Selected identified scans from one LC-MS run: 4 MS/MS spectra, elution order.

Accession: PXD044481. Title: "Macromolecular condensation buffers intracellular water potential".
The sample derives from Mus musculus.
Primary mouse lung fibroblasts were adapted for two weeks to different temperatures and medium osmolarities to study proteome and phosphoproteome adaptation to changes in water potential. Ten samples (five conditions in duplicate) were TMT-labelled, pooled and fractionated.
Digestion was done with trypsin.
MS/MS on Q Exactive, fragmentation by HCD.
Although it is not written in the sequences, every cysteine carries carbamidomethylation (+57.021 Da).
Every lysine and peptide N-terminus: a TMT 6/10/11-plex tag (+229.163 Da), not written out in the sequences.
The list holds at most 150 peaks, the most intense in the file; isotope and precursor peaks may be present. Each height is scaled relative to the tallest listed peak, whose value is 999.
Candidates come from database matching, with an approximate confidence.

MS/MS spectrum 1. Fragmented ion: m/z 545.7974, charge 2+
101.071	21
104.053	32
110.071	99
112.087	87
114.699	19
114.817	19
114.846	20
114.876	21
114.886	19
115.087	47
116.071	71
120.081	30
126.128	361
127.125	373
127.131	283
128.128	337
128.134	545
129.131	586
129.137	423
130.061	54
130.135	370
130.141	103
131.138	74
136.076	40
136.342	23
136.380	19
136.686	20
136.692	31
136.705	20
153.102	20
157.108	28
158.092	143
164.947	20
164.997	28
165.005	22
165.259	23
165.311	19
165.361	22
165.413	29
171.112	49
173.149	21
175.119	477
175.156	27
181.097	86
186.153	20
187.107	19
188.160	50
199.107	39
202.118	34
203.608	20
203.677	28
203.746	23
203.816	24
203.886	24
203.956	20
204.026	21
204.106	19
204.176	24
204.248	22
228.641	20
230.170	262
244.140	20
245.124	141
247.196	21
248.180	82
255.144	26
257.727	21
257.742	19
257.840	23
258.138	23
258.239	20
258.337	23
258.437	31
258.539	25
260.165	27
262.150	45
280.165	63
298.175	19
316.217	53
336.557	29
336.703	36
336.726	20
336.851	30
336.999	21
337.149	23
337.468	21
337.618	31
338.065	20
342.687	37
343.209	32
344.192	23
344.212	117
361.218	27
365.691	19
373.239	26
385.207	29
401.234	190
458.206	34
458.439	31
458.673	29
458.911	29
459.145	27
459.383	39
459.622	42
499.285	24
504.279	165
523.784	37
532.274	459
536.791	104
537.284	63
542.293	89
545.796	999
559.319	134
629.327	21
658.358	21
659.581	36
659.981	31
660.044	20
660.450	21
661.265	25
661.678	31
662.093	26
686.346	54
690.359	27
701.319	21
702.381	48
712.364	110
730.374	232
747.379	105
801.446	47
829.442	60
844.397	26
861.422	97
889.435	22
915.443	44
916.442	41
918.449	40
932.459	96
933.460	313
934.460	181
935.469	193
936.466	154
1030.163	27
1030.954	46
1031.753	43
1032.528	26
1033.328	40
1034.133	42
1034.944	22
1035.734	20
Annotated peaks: immonium M = 104.053 | immonium R-NH3 = 112.087 | reporter = 126.128 | reporter = 127.125 | reporter = 127.131 | reporter = 128.128 | reporter = 128.134 | reporter = 129.131 | reporter = 129.137 | reporter = 130.135 | reporter = 130.141 | reporter = 131.138 | y1-H2O = 157.108 | y1-NH3 = 158.092 | int(PT-CO) = 171.112 | y1 = 175.119 | int(PT-H2O) = 181.097 | int(VS) = 187.107 | int(PT) = 199.107 | tag ion = 230.170 | y2-H2O = 244.140 | y2-NH3 = 245.124 | y2 = 262.150 | y5(2+) = 280.165 | int(PTV) = 298.175 | a1 = 316.217 | y3-H2O = 343.209 | y3-NH3 = 344.192 | b1 = 344.212 | y3 = 361.218 | a2 = 373.239 | int(PTVS) = 385.207 | b2 = 401.234 | a3 = 504.279 | b3 = 532.274 | prec-H2O(2+) = 536.791 | prec-NH3(2+) = 537.284 | y5-NH3 = 542.293 | prec(2+) = 545.796 | y5 = 559.319 | b4 = 629.327 | y6 = 690.359 | a5 = 702.381 | b5-H2O = 712.364 | b5 = 730.374 | y7 = 747.379 | a6 = 801.446 | b6 = 829.442
Interpretation: NGMPTVSR
Est. probability: 99%

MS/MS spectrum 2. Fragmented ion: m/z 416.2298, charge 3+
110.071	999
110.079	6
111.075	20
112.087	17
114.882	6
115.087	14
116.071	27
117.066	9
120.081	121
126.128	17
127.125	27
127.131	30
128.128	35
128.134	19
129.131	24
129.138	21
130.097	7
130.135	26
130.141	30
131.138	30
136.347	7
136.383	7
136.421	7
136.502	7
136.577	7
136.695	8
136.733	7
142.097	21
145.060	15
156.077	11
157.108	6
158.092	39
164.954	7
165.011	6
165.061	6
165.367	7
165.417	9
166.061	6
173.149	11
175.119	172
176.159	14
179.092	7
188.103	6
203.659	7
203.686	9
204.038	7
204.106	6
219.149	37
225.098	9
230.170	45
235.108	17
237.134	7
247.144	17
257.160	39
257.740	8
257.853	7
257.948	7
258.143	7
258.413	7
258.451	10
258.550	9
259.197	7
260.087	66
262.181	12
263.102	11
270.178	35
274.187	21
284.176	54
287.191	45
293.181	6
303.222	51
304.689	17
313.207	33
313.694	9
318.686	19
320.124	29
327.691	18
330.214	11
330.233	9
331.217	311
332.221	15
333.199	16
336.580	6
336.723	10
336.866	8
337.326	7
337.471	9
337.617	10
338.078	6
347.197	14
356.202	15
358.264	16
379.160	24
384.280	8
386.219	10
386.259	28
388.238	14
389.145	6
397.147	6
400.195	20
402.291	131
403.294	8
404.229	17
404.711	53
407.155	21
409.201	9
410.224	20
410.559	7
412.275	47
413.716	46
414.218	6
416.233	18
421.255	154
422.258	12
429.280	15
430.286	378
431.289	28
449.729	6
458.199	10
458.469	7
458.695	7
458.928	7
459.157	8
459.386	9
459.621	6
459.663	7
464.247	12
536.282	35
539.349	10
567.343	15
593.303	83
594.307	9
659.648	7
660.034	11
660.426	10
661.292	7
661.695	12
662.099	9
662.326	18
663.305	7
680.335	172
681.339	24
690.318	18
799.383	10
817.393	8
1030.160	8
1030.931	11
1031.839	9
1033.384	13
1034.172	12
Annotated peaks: immonium H = 110.071 | immonium H M+1 = 111.075 | immonium R-NH3 = 112.087 | int(SG-CO) = 117.066 | immonium F = 120.081 | reporter = 126.128 | reporter = 127.125 | reporter = 127.131 | reporter = 128.128 | reporter = 128.134 | reporter = 129.131 | reporter = 129.138 | reporter = 130.135 | reporter = 130.141 | reporter = 131.138 | int(SG) = 145.060 | y1-H2O = 157.108 | y1-NH3 = 158.092 | y1 = 175.119 | int(FV-CO) = 219.149 | int(HS) = 225.098 | tag ion = 230.170 | int(DF-CO) = 235.108 | int(VH) = 237.134 | int(FV) = 247.144 | y2-NH3 = 257.160 | int(SGD) = 260.087 | int(DF) = 263.102 | y2 = 274.187 | b3(2+) = 284.176 | a1 = 303.222 | b4-H2O(2+) = 318.686 | int(GDF) = 320.124 | b4(2+) = 327.691 | b1 = 331.217 | b1 M+1 = 332.221 | b5-H2O(2+) = 347.197 | b5(2+) = 356.202 | int(HSGD) = 397.147 | y7-H2O(2+) = 400.195 | a2 = 402.291 | a2 M+1 = 403.294 | y3-NH3 = 404.229 | b6-H2O(2+) = 404.711 | int(SGDF) = 407.155 | y7(2+) = 409.201 | prec-H2O(3+) = 410.224 | prec-H2O(3+) M+1 = 410.559 | b2-H2O = 412.275 | b6(2+) = 413.716 | b6(2+) M+1 = 414.218 | y3 = 421.255 | y3 M+1 = 422.258 | b2 = 430.286 | b2 M+1 = 431.289 | y8-H2O(2+) = 449.729 | y4 = 536.282 | a3 = 539.349 | b3 = 567.343 | y5 = 593.303 | y5 M+1 = 594.307 | y6-H2O = 662.326 | y6-NH3 = 663.305 | y6 = 680.335 | y6 M+1 = 681.339 | y7-H2O = 799.383 | y7 = 817.393
Interpretation: TVHSGDFVR
Est. probability: 99%

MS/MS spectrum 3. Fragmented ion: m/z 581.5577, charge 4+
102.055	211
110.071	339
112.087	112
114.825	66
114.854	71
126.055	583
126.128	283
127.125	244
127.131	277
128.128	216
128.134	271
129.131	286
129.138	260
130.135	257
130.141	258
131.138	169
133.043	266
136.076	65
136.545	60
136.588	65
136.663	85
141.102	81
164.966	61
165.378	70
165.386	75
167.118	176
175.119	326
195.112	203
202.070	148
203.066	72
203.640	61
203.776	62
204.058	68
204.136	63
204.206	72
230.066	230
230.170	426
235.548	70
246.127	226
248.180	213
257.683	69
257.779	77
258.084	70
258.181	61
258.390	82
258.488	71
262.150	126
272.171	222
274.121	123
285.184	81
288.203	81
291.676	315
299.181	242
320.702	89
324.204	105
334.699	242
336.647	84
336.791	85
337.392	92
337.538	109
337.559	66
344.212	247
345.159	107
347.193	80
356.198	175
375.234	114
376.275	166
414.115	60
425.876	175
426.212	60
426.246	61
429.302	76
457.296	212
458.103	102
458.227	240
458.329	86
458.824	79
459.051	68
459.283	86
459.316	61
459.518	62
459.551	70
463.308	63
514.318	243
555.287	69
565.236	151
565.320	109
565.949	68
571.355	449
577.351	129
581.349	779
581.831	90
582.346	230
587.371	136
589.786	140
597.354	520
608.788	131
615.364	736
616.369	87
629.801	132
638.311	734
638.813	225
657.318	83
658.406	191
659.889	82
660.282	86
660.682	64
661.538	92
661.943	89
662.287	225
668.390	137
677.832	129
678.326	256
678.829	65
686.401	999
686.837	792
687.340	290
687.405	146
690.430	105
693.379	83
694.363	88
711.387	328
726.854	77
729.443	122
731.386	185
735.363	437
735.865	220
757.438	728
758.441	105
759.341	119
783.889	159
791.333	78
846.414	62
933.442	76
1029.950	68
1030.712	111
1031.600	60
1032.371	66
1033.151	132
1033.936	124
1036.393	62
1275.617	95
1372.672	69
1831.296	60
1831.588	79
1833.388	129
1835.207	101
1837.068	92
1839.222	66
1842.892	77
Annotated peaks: immonium E = 102.055 | immonium H = 110.071 | immonium R-NH3 = 112.087 | reporter = 126.128 | reporter = 127.125 | reporter = 127.131 | reporter = 128.128 | reporter = 128.134 | reporter = 129.131 | reporter = 129.138 | reporter = 130.135 | reporter = 130.141 | reporter = 131.138 | y2(2+) = 136.588 | int(PP-CO) = 167.118 | y1 = 175.119 | int(PP) = 195.112 | tag ion = 230.170 | y2 = 272.171 | y5(2+) = 291.676 | b1 = 344.212 | y6-H2O(2+) = 347.193 | y6(2+) = 356.198 | y12(3+) = 425.876 | y12(3+) M+1 = 426.212 | a2 = 429.302 | b2 = 457.296 | y13(3+) = 458.227 | b3 = 514.318 | int(PGSHAD) = 565.236 | y5-NH3 = 565.320 | a4 = 587.371 | y11(2+) = 589.786 | b4-H2O = 597.354 | b4 = 615.364 | b4 M+1 = 616.369 | y12-NH3(2+) = 629.801 | y12(2+) = 638.311 | y12(2+) M+1 = 638.813 | a5 = 658.406 | b5-H2O = 668.390 | y13-H2O(2+) = 677.832 | y13-NH3(2+) = 678.326 | y13-NH3(2+) M+1 = 678.829 | b5 = 686.401 | y13(2+) = 686.837 | y13(2+) M+1 = 687.340 | b5 M+1 = 687.405 | y6-H2O = 693.379 | y6-NH3 = 694.363 | y6 = 711.387 | y14-NH3(2+) = 726.854 | a6 = 729.443 | y14(2+) = 735.363 | y14(2+) M+1 = 735.865 | b6 = 757.438 | b6 M+1 = 758.441 | y15(2+) = 783.889 | y17-NH3(2+) = 846.414 | y12 = 1275.617 | y13 = 1372.672
Interpretation: NLGTAAPPPPGSHADEPGRPR
Est. probability: 99%

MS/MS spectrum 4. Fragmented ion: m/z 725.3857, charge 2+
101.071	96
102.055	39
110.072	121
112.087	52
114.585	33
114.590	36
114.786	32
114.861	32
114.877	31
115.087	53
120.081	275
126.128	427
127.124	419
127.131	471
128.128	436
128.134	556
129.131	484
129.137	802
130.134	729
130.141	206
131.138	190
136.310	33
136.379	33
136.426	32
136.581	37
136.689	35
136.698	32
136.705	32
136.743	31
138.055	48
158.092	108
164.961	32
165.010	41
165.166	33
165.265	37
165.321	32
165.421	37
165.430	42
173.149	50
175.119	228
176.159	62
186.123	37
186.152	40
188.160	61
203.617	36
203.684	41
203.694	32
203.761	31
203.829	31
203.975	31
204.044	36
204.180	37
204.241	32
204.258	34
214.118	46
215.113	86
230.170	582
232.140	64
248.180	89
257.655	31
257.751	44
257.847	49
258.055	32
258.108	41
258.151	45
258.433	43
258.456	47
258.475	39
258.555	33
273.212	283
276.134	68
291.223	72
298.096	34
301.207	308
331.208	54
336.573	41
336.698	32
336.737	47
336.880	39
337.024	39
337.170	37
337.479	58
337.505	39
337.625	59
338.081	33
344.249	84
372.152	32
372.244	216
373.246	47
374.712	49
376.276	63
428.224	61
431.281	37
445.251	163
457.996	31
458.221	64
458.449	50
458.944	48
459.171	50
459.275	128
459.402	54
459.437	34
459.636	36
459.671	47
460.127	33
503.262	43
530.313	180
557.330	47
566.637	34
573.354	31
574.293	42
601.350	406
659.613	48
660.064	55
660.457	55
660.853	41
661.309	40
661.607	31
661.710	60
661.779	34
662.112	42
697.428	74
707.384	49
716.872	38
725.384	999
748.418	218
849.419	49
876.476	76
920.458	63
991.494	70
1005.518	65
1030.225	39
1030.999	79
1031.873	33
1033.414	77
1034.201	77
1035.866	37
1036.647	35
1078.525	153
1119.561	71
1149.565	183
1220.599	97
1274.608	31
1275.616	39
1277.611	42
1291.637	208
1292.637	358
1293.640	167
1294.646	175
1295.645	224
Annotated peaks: immonium Q = 101.071 | immonium E = 102.055 | immonium R-NH3 = 112.087 | immonium F = 120.081 | reporter = 126.128 | reporter = 127.124 | reporter = 127.131 | reporter = 128.128 | reporter = 128.134 | reporter = 129.131 | reporter = 129.137 | reporter = 130.134 | reporter = 130.141 | reporter = 131.138 | y1-NH3 = 158.092 | y1 = 175.119 | int(NV-CO) = 186.123 | int(NV) = 214.118 | y2-NH3 = 215.113 | tag ion = 230.170 | y2 = 232.140 | int(QE) = 258.108 | a1 = 273.212 | int(FQ) = 276.134 | b1 = 301.207 | y3 = 331.208 | a2 = 344.249 | int(QEN) = 372.152 | b2 = 372.244 | b2 M+1 = 373.246 | y4-NH3 = 428.224 | a3 = 431.281 | y4 = 445.251 | b3 = 459.275 | b4 = 530.313 | a5 = 573.354 | y5 = 574.293 | b5 = 601.350 | prec-NH3(2+) = 716.872 | prec(2+) = 725.384 | b6 = 748.418 | y7 = 849.419 | b7 = 876.476 | y8 = 920.458 | y9 = 991.494 | b8 = 1005.518 | y10 = 1078.525 | b9 = 1119.561 | y11 = 1149.565
Interpretation: AASAAFQENVGR
Est. probability: 99%